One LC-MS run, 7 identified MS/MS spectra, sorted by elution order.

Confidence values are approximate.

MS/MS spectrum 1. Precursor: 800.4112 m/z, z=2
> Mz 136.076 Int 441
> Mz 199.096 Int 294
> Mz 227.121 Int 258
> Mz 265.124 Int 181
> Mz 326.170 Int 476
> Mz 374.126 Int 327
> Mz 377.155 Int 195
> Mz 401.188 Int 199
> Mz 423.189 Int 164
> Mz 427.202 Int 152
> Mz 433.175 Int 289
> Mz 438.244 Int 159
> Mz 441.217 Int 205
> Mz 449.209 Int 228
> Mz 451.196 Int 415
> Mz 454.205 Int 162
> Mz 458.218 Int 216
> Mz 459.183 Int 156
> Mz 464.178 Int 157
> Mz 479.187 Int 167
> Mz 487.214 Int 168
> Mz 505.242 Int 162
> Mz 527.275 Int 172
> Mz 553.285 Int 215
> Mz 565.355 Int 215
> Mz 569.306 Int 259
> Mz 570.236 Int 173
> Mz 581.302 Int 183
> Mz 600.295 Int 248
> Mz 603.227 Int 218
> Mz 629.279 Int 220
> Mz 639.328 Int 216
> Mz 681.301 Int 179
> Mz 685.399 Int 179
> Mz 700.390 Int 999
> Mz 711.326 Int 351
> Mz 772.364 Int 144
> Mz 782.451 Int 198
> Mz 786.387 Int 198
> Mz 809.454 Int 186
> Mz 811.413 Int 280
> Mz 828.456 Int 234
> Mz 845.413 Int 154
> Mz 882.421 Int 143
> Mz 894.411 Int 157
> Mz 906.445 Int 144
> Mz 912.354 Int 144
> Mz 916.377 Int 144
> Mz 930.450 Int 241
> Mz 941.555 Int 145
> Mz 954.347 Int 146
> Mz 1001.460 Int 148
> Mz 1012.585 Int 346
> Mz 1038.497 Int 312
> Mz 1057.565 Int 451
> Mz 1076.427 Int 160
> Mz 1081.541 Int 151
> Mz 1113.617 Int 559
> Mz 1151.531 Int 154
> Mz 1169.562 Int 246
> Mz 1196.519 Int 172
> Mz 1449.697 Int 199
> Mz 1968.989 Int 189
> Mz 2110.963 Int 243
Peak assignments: y6 at 700.390, y7 at 828.456, y8 at 941.555, y9 at 1012.585, y10 at 1113.617, b3 at 374.126, b4 at 487.214, b7 at 772.364, y7-NH3 at 811.413, b5-H2O at 570.236, b8-H2O at 882.421, PEV internal at 326.170, PEVDK internal at 569.306
Best match: EDEITALQPEVDKL, 0.90
Modifications: none | Matched intensity: 28% | Bond coverage: 6 of 13 | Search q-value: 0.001 | Protein match: 5'-nucleotidase (NT5E, P21589) | Observed mass: 1598.808 Da | Order not shown by the fragments: E1-E3, P9-L14

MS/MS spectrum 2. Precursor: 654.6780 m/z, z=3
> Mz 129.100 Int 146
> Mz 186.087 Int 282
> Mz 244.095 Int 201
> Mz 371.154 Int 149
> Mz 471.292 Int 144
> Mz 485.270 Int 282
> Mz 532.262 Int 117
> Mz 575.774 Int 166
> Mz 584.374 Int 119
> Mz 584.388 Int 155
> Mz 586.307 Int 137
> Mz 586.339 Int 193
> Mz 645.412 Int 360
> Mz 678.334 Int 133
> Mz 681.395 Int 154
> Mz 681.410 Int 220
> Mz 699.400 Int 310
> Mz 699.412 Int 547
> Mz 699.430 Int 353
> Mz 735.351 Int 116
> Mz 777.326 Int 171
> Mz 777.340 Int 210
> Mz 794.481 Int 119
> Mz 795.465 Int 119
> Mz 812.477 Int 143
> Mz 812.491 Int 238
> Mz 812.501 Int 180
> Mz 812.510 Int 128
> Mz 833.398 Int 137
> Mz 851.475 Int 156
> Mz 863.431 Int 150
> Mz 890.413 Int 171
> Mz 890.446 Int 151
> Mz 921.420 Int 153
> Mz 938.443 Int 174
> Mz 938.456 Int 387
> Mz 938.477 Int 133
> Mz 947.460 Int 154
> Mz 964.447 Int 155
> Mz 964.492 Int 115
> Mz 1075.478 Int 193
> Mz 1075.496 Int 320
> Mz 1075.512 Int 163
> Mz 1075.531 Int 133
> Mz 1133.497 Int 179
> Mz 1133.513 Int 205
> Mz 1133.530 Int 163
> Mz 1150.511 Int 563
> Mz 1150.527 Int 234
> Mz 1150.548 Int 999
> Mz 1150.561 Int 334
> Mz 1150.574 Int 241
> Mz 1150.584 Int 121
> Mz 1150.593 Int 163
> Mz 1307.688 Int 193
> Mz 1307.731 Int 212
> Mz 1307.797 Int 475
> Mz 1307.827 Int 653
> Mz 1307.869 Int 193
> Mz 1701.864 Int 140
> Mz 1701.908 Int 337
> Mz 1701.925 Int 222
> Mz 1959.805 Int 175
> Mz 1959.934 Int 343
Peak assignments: y8 at 938.456, y10 at 1150.527, y10++ at 575.774, b4 at 485.270, b5 at 586.307, b6 at 699.400, b7 at 812.491, b14 at 1701.908, b14++ at 851.475, y2-H2O at 186.087, y3-NH3 at 244.095, y8-NH3 at 921.420, y10-NH3 at 1133.497, b6-H2O at 681.395, b7-H2O at 794.481, b7-NH3 at 795.465, LKQT internal at 471.292, PDYR internal at 532.262, PDYRNM internal at 777.340
Best match: DLKQTIIPDYRNMIGQG, 0.90
Modifications: none | Matched intensity: 27% | Bond coverage: 6 of 16 | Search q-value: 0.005 | Observed mass: 1961.012 Da | Order not shown by the fragments: D1-Q4, P8-D9, Y10-I14, G15-G17

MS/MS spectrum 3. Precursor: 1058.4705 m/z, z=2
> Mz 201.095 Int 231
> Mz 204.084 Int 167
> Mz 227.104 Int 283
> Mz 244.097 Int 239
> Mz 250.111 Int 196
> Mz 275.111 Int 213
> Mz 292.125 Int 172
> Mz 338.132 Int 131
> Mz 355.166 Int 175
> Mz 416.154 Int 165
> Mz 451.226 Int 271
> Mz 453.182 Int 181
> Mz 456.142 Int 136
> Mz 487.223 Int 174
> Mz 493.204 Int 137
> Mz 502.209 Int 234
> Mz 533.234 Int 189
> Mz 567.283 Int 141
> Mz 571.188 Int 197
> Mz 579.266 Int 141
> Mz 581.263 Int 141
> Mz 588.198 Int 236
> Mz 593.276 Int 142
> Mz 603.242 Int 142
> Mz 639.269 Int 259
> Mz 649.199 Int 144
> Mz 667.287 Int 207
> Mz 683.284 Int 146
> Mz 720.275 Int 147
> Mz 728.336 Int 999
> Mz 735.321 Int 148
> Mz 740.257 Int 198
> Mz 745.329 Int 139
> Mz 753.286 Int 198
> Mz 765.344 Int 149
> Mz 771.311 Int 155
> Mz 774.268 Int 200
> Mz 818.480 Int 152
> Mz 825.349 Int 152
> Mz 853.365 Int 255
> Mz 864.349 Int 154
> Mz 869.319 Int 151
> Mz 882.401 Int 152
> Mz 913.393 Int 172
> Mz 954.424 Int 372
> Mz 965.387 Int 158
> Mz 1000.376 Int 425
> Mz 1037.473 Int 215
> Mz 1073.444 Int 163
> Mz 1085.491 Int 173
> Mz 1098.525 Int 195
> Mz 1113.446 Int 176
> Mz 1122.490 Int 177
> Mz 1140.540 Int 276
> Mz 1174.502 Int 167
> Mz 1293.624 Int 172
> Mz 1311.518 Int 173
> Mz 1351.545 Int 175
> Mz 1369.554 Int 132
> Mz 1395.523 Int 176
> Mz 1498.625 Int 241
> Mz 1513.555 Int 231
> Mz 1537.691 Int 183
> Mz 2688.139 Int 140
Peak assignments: b7 at 728.336, b8 at 825.349, b9 at 954.424, b10 at 1140.540, b12 at 1369.554, b13 at 1498.625, b4-H2O at 355.166, b6-H2O at 581.263, b10-H2O at 1122.490, b12-H2O at 1351.545, WDN internal at 416.154
Best match: FPAGEPEPEWDNENDIVTG, 0.90
Modifications: none | Matched intensity: 23% | Bond coverage: 6 of 18 | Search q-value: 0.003 | Protein match: Plasma membrane calcium-transporting ATPase 1 (ATP2B1, P20020) | Observed mass: 2114.926 Da | Order not shown by the fragments: F1-E7, D11-N12, N14-G19

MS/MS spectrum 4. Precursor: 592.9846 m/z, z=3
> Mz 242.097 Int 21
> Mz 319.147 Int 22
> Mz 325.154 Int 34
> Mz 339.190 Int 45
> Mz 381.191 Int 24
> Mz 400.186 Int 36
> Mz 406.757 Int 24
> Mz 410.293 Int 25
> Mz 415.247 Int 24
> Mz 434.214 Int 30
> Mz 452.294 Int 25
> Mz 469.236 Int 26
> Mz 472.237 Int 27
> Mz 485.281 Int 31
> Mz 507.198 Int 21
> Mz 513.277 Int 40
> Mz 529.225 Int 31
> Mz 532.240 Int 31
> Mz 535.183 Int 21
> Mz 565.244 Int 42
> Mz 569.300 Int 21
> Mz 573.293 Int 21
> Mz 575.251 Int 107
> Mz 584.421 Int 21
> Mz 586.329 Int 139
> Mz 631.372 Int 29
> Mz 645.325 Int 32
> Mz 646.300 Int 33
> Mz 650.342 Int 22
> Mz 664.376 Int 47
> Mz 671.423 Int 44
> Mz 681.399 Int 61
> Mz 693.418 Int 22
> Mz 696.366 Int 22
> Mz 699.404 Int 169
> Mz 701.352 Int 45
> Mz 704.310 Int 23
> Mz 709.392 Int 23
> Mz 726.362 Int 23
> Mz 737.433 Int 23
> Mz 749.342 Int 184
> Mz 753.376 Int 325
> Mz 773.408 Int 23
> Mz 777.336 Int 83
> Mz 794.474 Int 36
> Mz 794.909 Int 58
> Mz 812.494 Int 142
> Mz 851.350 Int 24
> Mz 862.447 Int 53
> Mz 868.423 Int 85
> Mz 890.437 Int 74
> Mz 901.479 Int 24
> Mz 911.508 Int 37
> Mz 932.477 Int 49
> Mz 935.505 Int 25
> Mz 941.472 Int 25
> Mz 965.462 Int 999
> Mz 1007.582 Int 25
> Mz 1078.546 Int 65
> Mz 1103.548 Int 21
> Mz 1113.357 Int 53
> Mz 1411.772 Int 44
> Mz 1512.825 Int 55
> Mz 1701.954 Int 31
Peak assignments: y4 at 434.214, y6 at 753.376, y7 at 868.423, y8 at 965.462, y9 at 1078.546, b4 at 485.281, b5 at 586.329, b6 at 699.404, b7 at 812.494, b7++ at 406.757, b13++ at 794.909, b14 at 1701.954, y5-NH3 at 573.293, y7-NH3 at 851.350, b5-NH3 at 569.300, b6-H2O at 681.399, b7-H2O at 794.474, b9-NH3 at 1007.582, a6 at 671.423, PDYRN internal at 646.300, PDYRNM internal at 777.336
Best match: DLKQTIIPDYRNMIG, 0.99
Modifications: none | Matched intensity: 60% | Bond coverage: 9 of 14 | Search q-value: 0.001 | Observed mass: 1775.932 Da | Order not shown by the fragments: D1-Q4, Y10-R11, N12-M13

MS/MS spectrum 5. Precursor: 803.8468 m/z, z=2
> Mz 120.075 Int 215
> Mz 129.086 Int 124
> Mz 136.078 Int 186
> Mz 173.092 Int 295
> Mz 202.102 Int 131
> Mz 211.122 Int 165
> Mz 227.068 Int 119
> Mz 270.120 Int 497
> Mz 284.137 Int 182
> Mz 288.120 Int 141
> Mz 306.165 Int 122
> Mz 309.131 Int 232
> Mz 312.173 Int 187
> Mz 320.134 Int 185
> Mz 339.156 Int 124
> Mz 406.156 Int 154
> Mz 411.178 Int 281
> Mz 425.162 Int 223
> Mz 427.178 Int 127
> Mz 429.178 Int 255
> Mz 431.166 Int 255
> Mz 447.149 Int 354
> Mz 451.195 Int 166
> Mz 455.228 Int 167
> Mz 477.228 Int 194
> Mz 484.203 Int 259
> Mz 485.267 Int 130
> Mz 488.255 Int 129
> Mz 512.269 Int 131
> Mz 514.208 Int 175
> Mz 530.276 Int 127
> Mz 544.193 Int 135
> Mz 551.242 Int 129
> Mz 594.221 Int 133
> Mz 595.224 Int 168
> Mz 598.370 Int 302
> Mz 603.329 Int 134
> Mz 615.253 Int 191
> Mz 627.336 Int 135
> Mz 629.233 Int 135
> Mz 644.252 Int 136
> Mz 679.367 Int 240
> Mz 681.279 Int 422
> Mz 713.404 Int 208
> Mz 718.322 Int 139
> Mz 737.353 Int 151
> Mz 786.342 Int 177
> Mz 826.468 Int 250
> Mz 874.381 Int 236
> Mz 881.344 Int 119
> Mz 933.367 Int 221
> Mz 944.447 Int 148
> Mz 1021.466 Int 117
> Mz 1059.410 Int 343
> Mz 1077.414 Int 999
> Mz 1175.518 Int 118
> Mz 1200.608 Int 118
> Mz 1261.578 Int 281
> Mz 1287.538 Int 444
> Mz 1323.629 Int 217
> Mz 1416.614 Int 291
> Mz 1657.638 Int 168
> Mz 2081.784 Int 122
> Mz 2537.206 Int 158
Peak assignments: y3 at 320.134, y5 at 530.276, b5 at 484.203, b7 at 718.322, b10 at 1077.414, b12 at 1287.538, b13 at 1416.614, y2-H2O at 173.092, y5-H2O at 512.269, b10-H2O at 1059.410, PDVD internal at 427.178
Best match: GPDVDFSEDDPLEAT, 0.90
Modifications: none | Matched intensity: 25% | Bond coverage: 5 of 14 | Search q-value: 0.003 | Protein match: Interleukin-27 receptor subunit alpha (IL27RA, Q6UWB1) | Observed mass: 1605.679 Da | Order not shown by the fragments: G1-D5, F6-S7, E8-D10, P11-L12, A14-T15

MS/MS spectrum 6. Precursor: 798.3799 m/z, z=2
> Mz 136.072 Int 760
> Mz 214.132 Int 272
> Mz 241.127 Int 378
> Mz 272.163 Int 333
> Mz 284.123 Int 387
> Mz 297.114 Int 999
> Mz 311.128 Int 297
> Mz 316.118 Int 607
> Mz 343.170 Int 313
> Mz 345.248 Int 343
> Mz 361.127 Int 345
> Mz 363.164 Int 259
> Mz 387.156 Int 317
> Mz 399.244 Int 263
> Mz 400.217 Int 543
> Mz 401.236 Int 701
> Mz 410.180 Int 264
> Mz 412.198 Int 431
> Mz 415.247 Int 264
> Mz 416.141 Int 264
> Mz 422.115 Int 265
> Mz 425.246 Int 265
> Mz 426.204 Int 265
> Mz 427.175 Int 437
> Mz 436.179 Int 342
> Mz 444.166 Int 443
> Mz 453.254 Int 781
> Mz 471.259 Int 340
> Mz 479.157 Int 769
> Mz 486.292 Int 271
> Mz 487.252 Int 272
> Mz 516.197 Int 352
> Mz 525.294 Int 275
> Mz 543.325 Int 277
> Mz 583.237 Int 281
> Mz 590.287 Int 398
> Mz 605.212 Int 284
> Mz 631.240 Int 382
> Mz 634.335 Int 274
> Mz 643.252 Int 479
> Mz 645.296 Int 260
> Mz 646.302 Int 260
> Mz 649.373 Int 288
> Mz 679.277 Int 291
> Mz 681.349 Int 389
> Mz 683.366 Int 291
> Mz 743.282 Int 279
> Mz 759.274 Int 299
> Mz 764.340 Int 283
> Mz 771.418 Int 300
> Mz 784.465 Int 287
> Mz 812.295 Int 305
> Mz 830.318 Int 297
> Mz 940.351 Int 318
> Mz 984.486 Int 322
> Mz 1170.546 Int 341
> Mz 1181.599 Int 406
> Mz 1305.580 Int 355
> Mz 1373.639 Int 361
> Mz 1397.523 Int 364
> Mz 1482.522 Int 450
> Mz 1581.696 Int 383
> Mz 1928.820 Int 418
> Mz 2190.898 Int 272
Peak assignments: y2 at 297.114, y7 at 812.295, y8 at 940.351, b3 at 272.163, b5 at 486.292, b6 at 543.325, b8 at 784.465, b6-H2O at 525.294
Best match: SLAITGLQAEDEADY, 0.90
Modifications: none | Matched intensity: 13% | Bond coverage: 6 of 14 | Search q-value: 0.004 | Protein match: Immunoglobulin lambda variable 1-40 (IGLV1-40, P01703) | Observed mass: 1594.745 Da | Order not shown by the fragments: S1-A3, I4-T5, A9-A13, D14-Y15

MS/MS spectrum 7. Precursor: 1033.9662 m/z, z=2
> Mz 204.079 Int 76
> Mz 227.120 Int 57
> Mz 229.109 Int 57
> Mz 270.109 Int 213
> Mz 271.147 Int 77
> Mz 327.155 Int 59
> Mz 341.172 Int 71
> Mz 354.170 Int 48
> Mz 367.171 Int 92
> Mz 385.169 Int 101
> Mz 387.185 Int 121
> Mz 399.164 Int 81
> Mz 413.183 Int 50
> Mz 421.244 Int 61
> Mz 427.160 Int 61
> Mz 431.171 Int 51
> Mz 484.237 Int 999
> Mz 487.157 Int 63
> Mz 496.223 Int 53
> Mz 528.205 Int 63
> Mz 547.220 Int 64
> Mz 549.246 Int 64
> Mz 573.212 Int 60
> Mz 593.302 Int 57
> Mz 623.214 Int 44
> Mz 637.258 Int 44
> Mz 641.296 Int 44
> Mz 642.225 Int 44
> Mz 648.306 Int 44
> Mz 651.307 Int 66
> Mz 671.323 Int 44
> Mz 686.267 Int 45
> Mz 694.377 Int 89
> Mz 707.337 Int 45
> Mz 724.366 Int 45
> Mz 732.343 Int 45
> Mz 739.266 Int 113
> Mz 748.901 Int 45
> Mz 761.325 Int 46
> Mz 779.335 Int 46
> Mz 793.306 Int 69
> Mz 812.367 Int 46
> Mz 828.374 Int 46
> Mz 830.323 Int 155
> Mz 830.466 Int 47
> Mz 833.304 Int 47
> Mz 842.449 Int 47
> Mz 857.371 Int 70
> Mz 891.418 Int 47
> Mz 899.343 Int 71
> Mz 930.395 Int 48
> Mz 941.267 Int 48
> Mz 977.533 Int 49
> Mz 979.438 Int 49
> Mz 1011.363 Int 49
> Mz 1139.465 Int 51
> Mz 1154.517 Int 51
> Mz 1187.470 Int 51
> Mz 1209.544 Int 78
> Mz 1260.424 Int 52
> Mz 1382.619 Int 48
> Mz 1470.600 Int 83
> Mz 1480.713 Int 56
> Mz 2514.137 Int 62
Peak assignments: y4 at 387.185, y5 at 484.237, y7 at 694.377, b6 at 573.212, b9 at 830.323, b13 at 1260.424, b15 at 1470.600, PGD internal at 270.109
Best match: DAAGEEGEAGDEELPLPPGDV, 0.90
Modifications: none | Matched intensity: 36% | Bond coverage: 7 of 20 | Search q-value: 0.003 | Protein match: Phosphatidylinositol 4-kinase type 2-beta (PI4K2B, Q8TCG2) | Observed mass: 2065.918 Da | Order not shown by the fragments: D1-E6, G7-A9, G10-E13, P18-V21

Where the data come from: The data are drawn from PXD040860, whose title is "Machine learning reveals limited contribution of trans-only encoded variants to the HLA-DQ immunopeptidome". This sample is of Homo sapiens origin. Recorded for this sample: run type: fraction series; strain: IHW09023; material: HLA-homozygous B lymphoblastoid cells; medium: RPMI with 15% fetal bovine serum and sodium pyruvate; extract: HLA-DQ-bound peptides (SPVL3 antibody affinity eluate); fraction: RP-HPLC fraction 22. The workflow contained no protease digestion step. For these measurements the instrument was TripleTOF 5600.